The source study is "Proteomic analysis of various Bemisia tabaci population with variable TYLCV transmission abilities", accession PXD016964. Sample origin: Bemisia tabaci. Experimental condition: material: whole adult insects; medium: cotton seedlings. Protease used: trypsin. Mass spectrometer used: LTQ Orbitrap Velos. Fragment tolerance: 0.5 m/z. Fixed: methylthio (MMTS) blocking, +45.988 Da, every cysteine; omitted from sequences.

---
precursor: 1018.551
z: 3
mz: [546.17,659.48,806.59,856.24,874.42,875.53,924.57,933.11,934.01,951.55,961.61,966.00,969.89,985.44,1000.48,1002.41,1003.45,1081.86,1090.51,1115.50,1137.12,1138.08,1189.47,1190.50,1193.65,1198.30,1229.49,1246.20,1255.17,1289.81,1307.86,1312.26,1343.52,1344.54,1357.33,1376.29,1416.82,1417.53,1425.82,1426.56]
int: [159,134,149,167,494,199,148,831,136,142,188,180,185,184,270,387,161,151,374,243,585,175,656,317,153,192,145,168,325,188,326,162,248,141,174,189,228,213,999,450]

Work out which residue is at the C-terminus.
Lysine, written K.

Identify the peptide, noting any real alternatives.
1. INLVDILGDHVPPEVVNNLQSQIDQVGK: 99%

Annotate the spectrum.
y5	546.17
y8	874.42
y9	1002.41
y10	1115.50
y11	1229.49
y12	1343.52
y17^2+	933.11
y21^2+	1137.12
y22^2+	1193.65
y24^2+	1307.86
y25^2+	1357.33
b11	1189.47
b15^2+	806.59
b18^2+	969.89
b22^2+	1198.30
b23^2+	1255.17
b24^2+	1312.26
b25^2+	1376.29
b26^2+	1425.82
y9-17	985.44
b26-18^2+	1416.82
b16^2+ or y8-18	856.24
b10 or b20^2+	1090.51
y8 M+1	875.53
y9 M+1	1003.45
b11 M+1	1190.50
y12 M+1	1344.54

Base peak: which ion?
The identity of the m/z 1425.82 peak is b26^2+: the first 26 residues (INLVDILGDHVPPEVVNNLQSQIDQV), charge 2+.

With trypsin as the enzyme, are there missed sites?
It has none.

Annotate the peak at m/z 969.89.
m/z 969.89 is identified as b18^2+, representing the first 18 residues (INLVDILGDHVPPEVVNN), charge 2+.

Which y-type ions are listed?
y5, y8, y9, y10, y11, y12, y17, y21, y22, y24 and y25.